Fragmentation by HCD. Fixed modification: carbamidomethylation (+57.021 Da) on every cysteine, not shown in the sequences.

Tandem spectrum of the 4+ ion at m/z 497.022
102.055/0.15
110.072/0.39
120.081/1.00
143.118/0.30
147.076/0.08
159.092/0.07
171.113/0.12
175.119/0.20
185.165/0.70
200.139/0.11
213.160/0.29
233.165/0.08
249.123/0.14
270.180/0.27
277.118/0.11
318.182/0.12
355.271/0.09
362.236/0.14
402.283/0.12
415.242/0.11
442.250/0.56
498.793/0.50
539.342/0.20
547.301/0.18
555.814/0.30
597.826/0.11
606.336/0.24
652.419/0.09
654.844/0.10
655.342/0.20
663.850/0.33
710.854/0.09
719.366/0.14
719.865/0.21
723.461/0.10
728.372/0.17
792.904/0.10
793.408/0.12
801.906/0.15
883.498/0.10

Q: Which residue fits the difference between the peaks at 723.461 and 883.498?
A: The peaks are 160.037 apart, matching cysteine (C) with carbamidomethylation with residue mass 160.031.

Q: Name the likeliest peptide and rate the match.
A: LVGLFEDTNLCVIHAKR
Confidence: very strong

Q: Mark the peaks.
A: 102.055 (E immonium), 110.072 (H immonium), 120.081 (F immonium), 143.118 (int. GL-CO), 171.113 (int. GL), 175.119 (y1), 185.165 (a2), 200.139 (int. AK), 213.160 (b2), 249.123 (int. FE-CO), 270.180 (b3), 277.118 (int. FE), 318.182 (int. GLF), 362.236 (y6²⁺), 442.250 (y7²⁺), 498.793 (y8²⁺), 547.301 (y9-NH3²⁺), 555.814 (y9²⁺), 597.826 (y10-NH3²⁺), 606.336 (y10²⁺), 654.844 (y11-H2O²⁺), 655.342 (y11-NH3²⁺), 663.850 (y11²⁺), 719.366 (y12-H2O²⁺), 719.865 (y12-NH3²⁺), 723.461 (y6), 728.372 (y12²⁺), 792.904 (y13-H2O²⁺), 793.408 (y13-H2O²⁺ M+1), 801.906 (y13²⁺), 883.498 (y7)